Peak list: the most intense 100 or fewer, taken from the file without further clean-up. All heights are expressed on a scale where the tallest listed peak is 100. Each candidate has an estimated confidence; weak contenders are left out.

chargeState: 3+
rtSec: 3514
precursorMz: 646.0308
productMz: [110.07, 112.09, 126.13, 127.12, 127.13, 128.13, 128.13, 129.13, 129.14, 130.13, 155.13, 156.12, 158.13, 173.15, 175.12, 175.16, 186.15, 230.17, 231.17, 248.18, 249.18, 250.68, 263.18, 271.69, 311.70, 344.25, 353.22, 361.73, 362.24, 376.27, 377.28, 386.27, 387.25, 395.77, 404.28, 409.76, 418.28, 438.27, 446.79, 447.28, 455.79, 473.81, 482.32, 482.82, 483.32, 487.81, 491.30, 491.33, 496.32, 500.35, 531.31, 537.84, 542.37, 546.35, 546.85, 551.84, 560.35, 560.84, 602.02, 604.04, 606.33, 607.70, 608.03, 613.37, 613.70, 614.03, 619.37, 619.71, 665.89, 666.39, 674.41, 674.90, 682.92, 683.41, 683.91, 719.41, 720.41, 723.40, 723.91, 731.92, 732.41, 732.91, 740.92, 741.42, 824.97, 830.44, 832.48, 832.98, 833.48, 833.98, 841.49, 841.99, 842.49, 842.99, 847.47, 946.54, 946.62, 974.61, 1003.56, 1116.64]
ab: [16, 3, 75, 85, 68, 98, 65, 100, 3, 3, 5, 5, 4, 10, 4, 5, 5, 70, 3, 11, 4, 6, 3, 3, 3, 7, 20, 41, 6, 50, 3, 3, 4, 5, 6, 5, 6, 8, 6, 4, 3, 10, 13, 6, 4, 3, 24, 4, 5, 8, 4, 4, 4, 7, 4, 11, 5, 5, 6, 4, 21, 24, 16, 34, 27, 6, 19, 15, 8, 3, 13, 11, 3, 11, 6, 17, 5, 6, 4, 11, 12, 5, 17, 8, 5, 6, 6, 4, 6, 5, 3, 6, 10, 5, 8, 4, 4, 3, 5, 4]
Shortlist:
* (tmt)-RRPT(ph)LGVQLDDK(tmt) (confident)
Elemental formula: C75[13C]8H145N22[15N]2O26P
Calculated monoisotopic mass: 1935.0709 Da
Precursor mass error: -0.1 ppm
Cleavages seen: 10 of 11
Protein match: THO complex subunit 5 (THOC5, Q13769)
Neutral mass: 1935.071 Da
Peak labels: 376.27 = y1 | 491.30 = y2 | 606.33 = y3 | 719.41 = y4 | 847.47 = y5 | 946.54 = y6 | 1003.56 = y7 | 1116.64 = y8 | 386.27 = b1 | 542.37 = b2 | 271.69 = b2(2+) | 830.44 = y5-NH3 | 263.18 = b2-NH3(2+) | 311.70 = b3-NH3(2+) | 361.73 = b4-H3PO4(2+) | 418.28 = b5-H3PO4(2+) | 446.79 = b6-H3PO4(2+) | 496.32 = b7-H3PO4(2+) | 560.35 = b8-H3PO4(2+) | 674.41 = b10-H3PO4(2+) | 731.92 = b11-H3PO4(2+) | 613.37 = parent-H3PO4(3+) | 112.09 = imm(R-NH3) | 230.17 = intact tag | 126.13 = reporter ion | 127.12 = reporter ion | 127.13 = reporter ion | 128.13 = reporter ion | 128.13 = reporter ion | 129.13 = reporter ion | 129.14 = reporter ion | 130.13 = reporter ion | 231.17 = intact tag 13C | 362.24 = b4-H3PO4(2+) 13C | 377.28 = y1 13C | 613.70 = parent-H3PO4(3+) 13C | 614.03 = parent-H3PO4(3+) 13C2 | 674.90 = b10-H3PO4(2+) 13C | 720.41 = y4 13C | 732.41 = b11-H3PO4(2+) 13C | 732.91 = b11-H3PO4(2+) 13C2

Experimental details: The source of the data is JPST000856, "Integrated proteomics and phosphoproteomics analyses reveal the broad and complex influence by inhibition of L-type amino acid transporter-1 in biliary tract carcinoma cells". The sample derives from Homo sapiens. Sample conditions: strain: HuCCT1; material: biliary tract cancer cells; extract: IMAC phosphopeptide enrichment. Digestion of the proteins employed trypsin. Instrument for these spectra: Q Exactive.